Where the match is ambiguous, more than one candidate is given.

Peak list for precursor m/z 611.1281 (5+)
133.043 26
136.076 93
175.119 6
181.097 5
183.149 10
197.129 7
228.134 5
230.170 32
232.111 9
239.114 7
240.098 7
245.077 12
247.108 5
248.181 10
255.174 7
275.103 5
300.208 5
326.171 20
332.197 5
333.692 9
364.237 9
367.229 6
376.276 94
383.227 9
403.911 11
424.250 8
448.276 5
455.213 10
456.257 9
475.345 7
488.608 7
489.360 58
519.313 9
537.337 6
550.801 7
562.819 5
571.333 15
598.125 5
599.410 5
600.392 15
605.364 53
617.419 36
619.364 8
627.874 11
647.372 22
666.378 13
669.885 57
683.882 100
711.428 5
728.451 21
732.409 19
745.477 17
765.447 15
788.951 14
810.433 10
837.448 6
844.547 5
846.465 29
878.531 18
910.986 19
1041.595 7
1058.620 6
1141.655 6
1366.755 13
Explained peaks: 376.276 y1; 136.076 Y immonium; 489.360 y2; 617.419 y3; 230.170 whole tag; 133.043 C(cam) immonium; 728.451 y4-NH3; 326.171 internal-PID; 878.531 b6; 745.477 y4; 765.447 b5; 600.392 y3-NH3; 1366.755 b10-CH4SO; 666.378 b4; 455.213 internal-EPID; 333.692 b4²⁺; 383.227 b5²⁺; 424.250 b2; 1041.595 b7; 537.337 b3; 367.229 b1; 599.410 y3-H2O; 844.547 y5
First choice: [+229.1629]-HGLEVIYM[+15.9949]IEPIDEYC[+57.0215]VQQLK[+229.1629] (0.90)
Precursor mass error: +5.8 ppm
Matched intensity: 49%
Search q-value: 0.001
Observed mass: 3050.604 Da

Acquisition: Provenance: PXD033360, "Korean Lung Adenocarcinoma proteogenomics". Organism(s): Homo sapiens. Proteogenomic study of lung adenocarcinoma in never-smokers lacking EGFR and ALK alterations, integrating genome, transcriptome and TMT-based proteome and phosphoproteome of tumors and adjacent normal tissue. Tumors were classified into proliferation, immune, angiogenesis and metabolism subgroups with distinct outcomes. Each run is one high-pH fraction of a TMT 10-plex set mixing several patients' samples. The sample: material: lung tissue; clinical group: never-smoker lung adenocarcinoma without EGFR or ALK alteration; extract: tryptic peptides, high-pH reversed-phase fraction, global proteome; fraction: 21. Proteolysis was carried out with trypsin. Setup: Q Exactive, HCD.